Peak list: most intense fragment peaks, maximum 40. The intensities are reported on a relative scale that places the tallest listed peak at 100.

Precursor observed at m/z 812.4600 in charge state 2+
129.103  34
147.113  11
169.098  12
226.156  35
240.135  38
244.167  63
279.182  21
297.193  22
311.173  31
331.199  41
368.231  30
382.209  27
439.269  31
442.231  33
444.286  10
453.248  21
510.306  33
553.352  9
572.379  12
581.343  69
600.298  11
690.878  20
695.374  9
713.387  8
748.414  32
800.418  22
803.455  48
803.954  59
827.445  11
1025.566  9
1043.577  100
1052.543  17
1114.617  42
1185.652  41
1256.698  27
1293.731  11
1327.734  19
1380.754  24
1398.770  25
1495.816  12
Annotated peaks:
147.113  y1 +K
244.167  y2 +P
331.199  y3 +S
444.286  y4 +L
572.379  y5 +K
1043.577  y10
1114.617  y11 +A
1185.652  y12 +A
1256.698  y13 +A
1327.734  y14 +A
1398.770  y15 +A
1495.816  y16 +P
748.414  y16++
226.156  b2 +KP
297.193  b3 +A
368.231  b4 +A
439.269  b5 +A
510.306  b6 +A
581.343  b7 +A
1052.543  b12
1293.731  b14 +KL
1380.754  b15 +S
690.878  b15++
129.103  y1-H2O
1025.566  y10-H2O
279.182  b3-H2O
453.248  b11-H2O++
553.352  a7
803.455  parent-H2O++
803.954  parent-NH3++
169.098  int(PA)
240.135  int(PAA)
311.173  int(PAAA)
382.209  int(PAAAA)
600.298  int(P[Oxidation]GTAEK)
Ranking: {"KPAAAAAP[Oxidation]GTAEKLSPK": "70%"}
Neutral mass: 1622.905 Da

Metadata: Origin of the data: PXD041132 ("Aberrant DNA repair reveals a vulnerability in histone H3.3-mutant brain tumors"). The sample analysed here came from Homo sapiens. The sample: strain: U2OS; material: cells (histone gel bands from total extract). The proteins underwent trypsin digestion. Fragment spectra were generated by HCD and measured on Q Exactive HF.